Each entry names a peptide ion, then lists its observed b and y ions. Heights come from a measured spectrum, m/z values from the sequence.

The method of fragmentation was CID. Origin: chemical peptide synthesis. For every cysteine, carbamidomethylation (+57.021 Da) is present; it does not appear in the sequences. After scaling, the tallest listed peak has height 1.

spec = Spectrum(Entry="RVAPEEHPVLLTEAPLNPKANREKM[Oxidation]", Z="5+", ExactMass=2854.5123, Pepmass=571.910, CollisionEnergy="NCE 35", ms2=[(166.053, 0.01, "y1"), (212.099, 0.01, "y3++"), (231.783, 0.01, "y5+++"), (255.462, 0.01, "y6+++"), (256.177, 0.01, "b2"), (290.150, 0.01, "y4++"), (294.148, 0.01, "y2"), (298.160, 0.01, "y7+++"), (306.159, 0.01, "b8+++"), (327.214, 0.01, "b3"), (330.511, 0.01, "y8+++"), (341.680, 0.01, "b6++"), (347.171, 0.01, "y5++"), (368.526, 0.01, "y9+++"), (406.220, 0.01, "y10+++"), (410.209, 0.09, "b7++"), (423.191, 0.01, "y3"), (424.267, 0.01, "b4"), (446.737, 0.01, "y7++"), (448.254, 0.08, "b12+++"), (495.263, 0.12, "y8++"), (505.265, 0.01, "y13+++"), (508.270, 0.14, "b9++"), (514.947, 0.04, "b14+++"), (547.298, 0.02, "b15+++"), (552.285, 0.17, "y9++"), (553.309, 0.15, "b5"), (564.812, 0.07, "b10++"), (576.642, 0.03, "y15+++"), (579.292, 0.01, "y4"), (584.993, 0.01, "b16+++"), (608.827, 0.11, "y10++"), (614.336, 0.01, "y16+++"), (621.354, 0.37, "b11++"), (647.359, 0.01, "y17+++"), (655.358, 0.01, "b18+++"), (657.353, 1.00, "y11++"), (671.878, 0.15, "b12++"), (679.710, 0.03, "y18+++"), (682.352, 0.04, "b6"), (692.872, 0.52, "y12++"), (693.335, 0.52, "y5"), (698.057, 0.01, "b19+++"), (721.736, 0.01, "b20+++"), (725.397, 0.05, "y19+++"), (736.399, 0.85, "b13++"), (757.393, 0.38, "y13++"), (764.372, 0.05, "y6"), (768.411, 0.01, "y20+++"), (771.917, 0.43, "b14++"), (807.917, 0.16, "y14++"), (811.425, 0.01, "y21+++"), (811.784, 0.01, "b22+++"), (819.411, 0.08, "b7"), (820.444, 0.04, "b15++"), (843.776, 0.01, "y22+++"), (864.459, 0.02, "y15++"), (867.455, 0.01, "y23+++"), (876.986, 0.01, "b16++"), (892.467, 0.01, "y7"), (897.496, 0.01, "b24+++"), (900.478, 0.01, "y24+++"), (916.464, 0.01, "b8"), (921.001, 0.01, "y16++"), (934.007, 0.01, "b17++"), (989.520, 0.01, "y8"), (1015.532, 0.01, "b9"), (1087.591, 0.01, "y19++"), (1103.563, 0.01, "y9"), (1128.616, 0.01, "b10"), (1216.634, 0.01, "y21++"), (1216.647, 0.01, "y10"), (1241.700, 0.01, "b11")])

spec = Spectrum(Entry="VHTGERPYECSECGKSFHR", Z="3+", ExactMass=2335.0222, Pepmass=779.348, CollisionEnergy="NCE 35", ms2=[(237.135, 0.30, "b2"), (273.643, 0.02, "y4++"), (338.182, 0.08, "b3"), (340.677, 0.02, "b6++"), (366.201, 0.02, "y6++"), (395.204, 0.01, "b4"), (446.216, 0.06, "y7++"), (459.246, 0.03, "y3"), (524.246, 0.04, "b5"), (535.257, 0.06, "b9++"), (546.278, 0.34, "y4"), (554.254, 0.02, "y9++"), (615.272, 0.04, "b10++"), (634.269, 0.23, "y10++"), (658.788, 0.07, "b11++"), (674.373, 0.11, "y5"), (680.347, 0.16, "b6"), (698.790, 0.05, "y11++"), (723.309, 0.20, "b12++"), (731.395, 0.42, "y6"), (803.325, 0.10, "b13++"), (828.848, 0.09, "y13++"), (831.835, 0.03, "b14++"), (891.425, 0.21, "y7"), (895.883, 0.10, "b15++"), (906.899, 0.17, "y14++"), (939.399, 0.04, "b16++"), (940.464, 0.04, "b8"), (971.420, 0.14, "y15++"), (999.931, 1.00, "y16++"), (1012.933, 0.04, "b17++"), (1020.468, 0.19, "y8"), (1069.506, 0.12, "b9"), (1081.463, 0.74, "b18++"), (1107.500, 0.15, "y9"), (1118.984, 0.04, "y18++"), (1229.537, 0.02, "b10"), (1267.531, 0.13, "y10"), (1316.569, 0.01, "b11"), (1445.611, 0.02, "b12"), (1656.689, 0.01, "y13")])

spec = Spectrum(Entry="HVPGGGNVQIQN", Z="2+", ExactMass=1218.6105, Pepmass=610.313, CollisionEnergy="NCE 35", ms2=[(237.135, 0.06, "b2"), (253.130, 0.01, "b6++"), (261.119, 0.14, "y2"), (310.151, 0.01, "b7++"), (334.187, 0.01, "b3"), (359.685, 0.05, "b8++"), (374.203, 0.14, "y3"), (391.209, 0.02, "b4"), (423.714, 0.06, "b9++"), (448.230, 0.02, "b5"), (480.257, 0.35, "b10++"), (502.262, 0.17, "y4"), (505.252, 0.01, "b6"), (544.286, 1.00, "b11++"), (601.330, 0.21, "y5"), (619.295, 0.03, "b7"), (715.373, 0.01, "y6"), (718.363, 0.30, "b8"), (772.395, 0.01, "y7"), (829.416, 0.03, "y8"), (846.422, 0.40, "b9"), (886.438, 0.01, "y9"), (959.506, 0.53, "b10"), (983.490, 0.11, "y10"), (1082.559, 0.01, "y11"), (1087.564, 0.11, "b11")])

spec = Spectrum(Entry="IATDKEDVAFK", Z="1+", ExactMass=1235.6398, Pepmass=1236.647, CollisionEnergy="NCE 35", ms2=[(365.218, 0.02, "y3"), (464.287, 0.08, "y4"), (529.298, 0.06, "b5"), (579.314, 0.11, "y5"), (658.341, 0.15, "b6"), (708.356, 0.17, "y6"), (773.368, 0.37, "b7"), (836.451, 0.53, "y7"), (872.436, 0.75, "b8"), (943.473, 0.65, "b9"), (951.478, 0.07, "y8"), (1052.526, 0.12, "y9"), (1090.542, 1.00, "b10"), (1123.563, 0.04, "y10")])

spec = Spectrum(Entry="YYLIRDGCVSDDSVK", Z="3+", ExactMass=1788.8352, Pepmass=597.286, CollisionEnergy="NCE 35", ms2=[(246.181, 0.01, "y2"), (282.137, 0.01, "y5++"), (325.653, 0.01, "y6++"), (327.134, 0.16, "b2"), (333.213, 0.01, "y3"), (355.205, 0.01, "b5++"), (375.187, 0.01, "y7++"), (412.719, 0.01, "b6++"), (440.218, 0.04, "b3"), (441.229, 0.01, "b7++"), (448.240, 0.01, "y4"), (455.203, 0.01, "y8++"), (483.713, 0.01, "y9++"), (521.245, 0.03, "b8++"), (541.227, 0.01, "y10++"), (553.302, 0.01, "b4"), (563.267, 0.01, "y5"), (570.779, 0.03, "b9++"), (614.295, 0.01, "b10++"), (619.278, 0.07, "y11++"), (650.299, 0.10, "y6"), (675.820, 0.24, "y12++"), (709.403, 0.01, "b5"), (729.322, 0.01, "b12++"), (732.362, 1.00, "y13++"), (749.368, 0.04, "y7"), (772.838, 0.01, "b13++"), (813.893, 0.09, "y14++"), (822.372, 0.01, "b14++"), (824.430, 0.01, "b6"), (881.452, 0.01, "b7"), (909.398, 0.01, "y8"), (966.420, 0.01, "y9"), (1041.482, 0.01, "b8"), (1081.447, 0.01, "y10"), (1140.551, 0.01, "b9"), (1227.583, 0.01, "b10")])

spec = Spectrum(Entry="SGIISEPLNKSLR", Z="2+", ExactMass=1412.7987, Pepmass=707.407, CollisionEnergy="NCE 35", ms2=[(258.145, 0.11, "b3"), (288.203, 0.02, "y2"), (371.229, 0.04, "b4"), (375.235, 0.07, "y3"), (414.259, 0.10, "y7++"), (458.261, 0.03, "b5"), (478.780, 0.02, "y8++"), (503.330, 0.05, "y4"), (520.293, 0.02, "b10++"), (522.296, 0.13, "y9++"), (578.838, 0.28, "y10++"), (587.304, 0.05, "b6"), (617.373, 0.07, "y5"), (620.351, 0.01, "b12++"), (635.380, 0.09, "y11++"), (684.356, 0.07, "b7"), (730.457, 0.04, "y6"), (797.440, 0.01, "b8"), (827.510, 1.00, "y7"), (911.483, 0.02, "b9"), (956.552, 0.22, "y8"), (1039.578, 0.01, "b10"), (1043.584, 0.52, "y9"), (1126.610, 0.01, "b11"), (1156.668, 0.11, "y10"), (1239.694, 0.04, "b12"), (1269.753, 0.01, "y11")])

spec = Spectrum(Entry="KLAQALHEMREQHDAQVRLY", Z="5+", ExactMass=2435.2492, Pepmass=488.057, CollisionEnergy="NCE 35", ms2=[(157.115, 0.02, "b3++"), (182.081, 0.34, "y1"), (221.145, 0.01, "b4++"), (226.137, 0.03, "y3++"), (242.186, 0.03, "b2"), (254.826, 0.01, "b7+++"), (275.671, 0.03, "y4++"), (295.165, 0.06, "y2"), (297.840, 0.01, "b8+++"), (313.205, 0.03, "b6++"), (313.223, 0.03, "b3"), (334.510, 0.03, "y8+++"), (339.700, 0.07, "y5++"), (341.520, 0.04, "b9+++"), (375.219, 0.10, "y6++"), (381.735, 0.05, "b7++"), (420.211, 0.03, "y10+++"), (432.732, 0.04, "y7++"), (436.568, 0.76, "b11+++"), (441.282, 0.46, "b4"), (446.256, 0.17, "b8++"), (451.266, 0.40, "y3"), (472.244, 0.45, "y11+++"), (479.254, 0.31, "b12+++"), (501.262, 0.03, "y8++"), (511.776, 0.01, "b9++"), (512.319, 0.12, "b5"), (515.925, 0.39, "y12+++"), (524.940, 0.20, "b13+++"), (550.335, 0.70, "y4"), (558.939, 0.10, "y13+++"), (563.283, 0.55, "b14+++"), (565.291, 0.18, "y9++"), (586.962, 0.40, "b15+++"), (589.827, 0.07, "b10++"), (604.625, 0.98, "y14+++"), (625.403, 0.08, "b6"), (629.648, 0.22, "b16+++"), (629.812, 0.22, "y10++"), (642.320, 1.00, "y15+++"), (654.348, 0.04, "b11++"), (662.671, 0.07, "b17+++"), (665.999, 0.29, "y16+++"), (678.393, 0.52, "y5"), (707.863, 0.01, "y11++"), (708.685, 0.22, "y17+++"), (714.704, 0.01, "b18+++"), (718.377, 0.05, "b12++"), (732.364, 0.16, "y18+++"), (749.430, 0.11, "y6"), (752.399, 0.08, "b19+++"), (762.462, 0.01, "b7"), (770.059, 0.01, "y19+++"), (773.383, 0.01, "y12++"), (837.904, 0.01, "y13++"), (844.420, 0.01, "b14++"), (864.457, 0.02, "y7"), (879.939, 0.02, "b15++"), (891.505, 0.01, "b8"), (998.495, 0.01, "y16++"), (1022.545, 0.01, "b9"), (1154.584, 0.02, "y19++")])

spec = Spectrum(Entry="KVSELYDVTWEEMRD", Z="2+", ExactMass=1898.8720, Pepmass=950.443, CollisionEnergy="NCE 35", ms2=[(290.146, 0.02, "y2"), (315.203, 0.02, "b3"), (418.213, 0.01, "b7++"), (421.186, 0.22, "y3"), (444.245, 0.08, "b4"), (467.748, 0.01, "b8++"), (518.271, 0.03, "b9++"), (533.237, 0.02, "y8++"), (550.229, 0.23, "y4"), (557.329, 0.19, "b5"), (611.311, 0.01, "b10++"), (672.282, 0.03, "y10++"), (679.272, 0.30, "y5"), (720.393, 0.24, "b6"), (728.824, 0.04, "y11++"), (740.354, 0.03, "b12++"), (793.346, 0.01, "y12++"), (835.420, 0.77, "b7"), (865.351, 0.55, "y6"), (883.925, 0.62, "b14++"), (886.396, 0.24, "y14++"), (934.488, 0.40, "b8"), (966.399, 0.99, "y7"), (1035.536, 0.20, "b9"), (1065.467, 0.97, "y8"), (1180.494, 0.97, "y9"), (1221.615, 0.15, "b10"), (1343.557, 1.00, "y10"), (1350.658, 0.15, "b11"), (1456.641, 0.37, "y11"), (1479.700, 0.14, "b12"), (1585.684, 0.12, "y12"), (1610.741, 0.05, "b13"), (1672.716, 0.51, "y13"), (1771.784, 0.13, "y14")])

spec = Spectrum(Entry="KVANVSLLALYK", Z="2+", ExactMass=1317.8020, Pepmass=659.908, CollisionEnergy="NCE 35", ms2=[(228.171, 0.06, "b2"), (299.208, 0.06, "b3"), (300.179, 0.01, "b6++"), (310.176, 0.24, "y2"), (404.252, 0.01, "y7++"), (413.251, 0.06, "b4"), (413.263, 0.06, "b8++"), (423.260, 0.13, "y3"), (448.782, 0.04, "b9++"), (494.297, 0.22, "y4"), (505.324, 0.02, "b10++"), (510.808, 0.01, "y9++"), (512.319, 0.18, "b5"), (546.327, 0.01, "y10++"), (586.856, 0.01, "b11++"), (595.861, 0.03, "y11++"), (599.351, 0.04, "b6"), (607.381, 0.14, "y5"), (712.435, 0.07, "b7"), (720.465, 0.12, "y6"), (807.497, 0.85, "y7"), (825.519, 0.12, "b8"), (896.556, 0.22, "b9"), (906.566, 0.25, "y8"), (1009.640, 0.44, "b10"), (1020.609, 0.27, "y9"), (1091.646, 1.00, "y10"), (1172.704, 0.14, "b11"), (1190.714, 0.48, "y11")])

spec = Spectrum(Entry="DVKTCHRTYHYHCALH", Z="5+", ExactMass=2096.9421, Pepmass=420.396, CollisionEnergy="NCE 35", ms2=[(135.084, 0.01, "y2++"), (156.077, 0.22, "y1"), (170.603, 0.02, "y3++"), (172.102, 0.01, "b3++"), (213.101, 0.01, "y5+++"), (215.103, 0.06, "b2"), (222.626, 0.01, "b4++"), (250.618, 0.22, "y4++"), (267.455, 0.01, "y6+++"), (269.161, 0.06, "y2"), (299.817, 0.03, "b7+++"), (302.642, 0.01, "b5++"), (313.141, 0.04, "y7+++"), (319.147, 0.08, "y5++"), (333.499, 0.03, "b8+++"), (340.198, 0.10, "y3"), (343.198, 0.02, "b3"), (367.496, 0.09, "y8+++"), (371.171, 0.03, "b6++"), (387.854, 0.32, "b9+++"), (400.679, 1.00, "y6++"), (401.178, 1.00, "y9+++"), (433.540, 0.12, "b10+++"), (444.245, 0.02, "b4"), (449.222, 0.02, "b7++"), (453.212, 0.24, "y10+++"), (498.898, 0.64, "y11+++"), (500.229, 0.36, "y4"), (533.581, 0.22, "b12+++"), (550.740, 0.04, "y8++"), (552.242, 0.11, "y12+++"), (581.277, 0.06, "b9++"), (585.925, 0.13, "y13+++"), (601.264, 0.02, "y9++"), (604.276, 0.02, "b5"), (610.603, 0.09, "b14+++"), (637.287, 0.05, "y5"), (648.298, 0.01, "b15+++"), (649.807, 0.06, "b10++"), (661.646, 0.01, "y15+++"), (679.315, 0.02, "y10++"), (731.338, 0.07, "b11++"), (741.335, 0.01, "b6"), (747.844, 0.01, "y11++"), (799.868, 0.01, "b12++"), (800.351, 0.03, "y6"), (827.859, 0.01, "y12++"), (878.383, 0.01, "y13++"), (879.883, 0.01, "b13++"), (897.436, 0.01, "b7"), (915.402, 0.01, "b14++"), (937.410, 0.01, "y7"), (991.965, 0.01, "y15++"), (998.484, 0.01, "b8"), (1100.473, 0.01, "y8")])

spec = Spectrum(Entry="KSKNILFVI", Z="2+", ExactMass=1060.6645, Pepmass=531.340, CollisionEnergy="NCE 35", ms2=[(216.134, 0.01, "b2"), (231.170, 0.15, "y2"), (286.182, 0.01, "b5++"), (344.229, 0.02, "b3"), (378.239, 0.07, "y3"), (416.258, 0.10, "b7++"), (458.272, 0.05, "b4"), (465.792, 1.00, "b8++"), (467.292, 0.02, "y8++"), (491.323, 0.02, "y4"), (571.356, 0.10, "b5"), (604.407, 0.01, "y5"), (684.440, 0.25, "b6"), (718.450, 0.01, "y6"), (831.509, 0.30, "b7"), (846.545, 0.01, "y7"), (930.577, 0.09, "b8"), (933.577, 0.10, "y8")])

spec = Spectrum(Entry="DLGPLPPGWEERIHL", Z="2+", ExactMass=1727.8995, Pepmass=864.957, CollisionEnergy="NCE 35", ms2=[(269.161, 0.03, "y2"), (286.140, 0.01, "b3"), (382.245, 0.01, "y3"), (383.193, 0.03, "b4"), (491.759, 0.01, "y7++"), (496.277, 0.08, "b5"), (520.270, 0.01, "y8++"), (538.346, 0.04, "y4"), (568.796, 0.03, "y9++"), (593.329, 0.01, "b6"), (617.322, 1.00, "y10++"), (667.389, 0.04, "y5"), (673.864, 0.01, "y11++"), (674.338, 0.02, "b12++"), (690.382, 0.01, "b7"), (722.391, 0.06, "y12++"), (730.880, 0.02, "b13++"), (747.404, 0.02, "b8"), (750.902, 0.31, "y13++"), (796.431, 0.07, "y6"), (799.410, 0.45, "b14++"), (807.444, 0.43, "y14++"), (933.483, 0.03, "b9"), (982.510, 0.04, "y7"), (1039.532, 0.07, "y8"), (1062.526, 0.02, "b10"), (1136.585, 0.15, "y9"), (1191.568, 0.02, "b11"), (1233.637, 0.65, "y10"), (1346.722, 0.02, "y11"), (1347.669, 0.02, "b12"), (1443.774, 0.01, "y12"), (1460.753, 0.10, "b13"), (1500.796, 0.01, "y13"), (1597.812, 0.01, "b14"), (1613.880, 0.01, "y14")])

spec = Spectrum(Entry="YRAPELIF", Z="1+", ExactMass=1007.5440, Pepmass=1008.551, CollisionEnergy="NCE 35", ms2=[(320.172, 0.15, "b2"), (391.209, 0.15, "b3"), (392.254, 0.01, "y3"), (488.262, 0.02, "b4"), (521.297, 0.01, "y4"), (617.304, 0.62, "b5"), (618.350, 0.13, "y5"), (689.387, 0.05, "y6"), (730.388, 0.41, "b6"), (843.472, 1.00, "b7"), (845.488, 0.04, "y7")])

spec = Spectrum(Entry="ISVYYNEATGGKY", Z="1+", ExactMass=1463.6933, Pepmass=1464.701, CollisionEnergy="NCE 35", ms2=[(424.219, 0.05, "y4"), (463.255, 0.01, "b4"), (525.267, 0.36, "y5"), (596.304, 0.78, "y6"), (626.318, 0.10, "b5"), (725.346, 0.50, "y7"), (740.361, 0.11, "b6"), (839.389, 1.00, "y8"), (869.404, 0.22, "b7"), (940.441, 0.16, "b8"), (1002.453, 0.92, "y9"), (1041.489, 0.14, "b9"), (1098.510, 0.20, "b10"), (1155.532, 0.35, "b11"), (1165.516, 0.96, "y10"), (1264.584, 0.60, "y11"), (1283.627, 0.82, "b12"), (1351.616, 0.29, "y12")])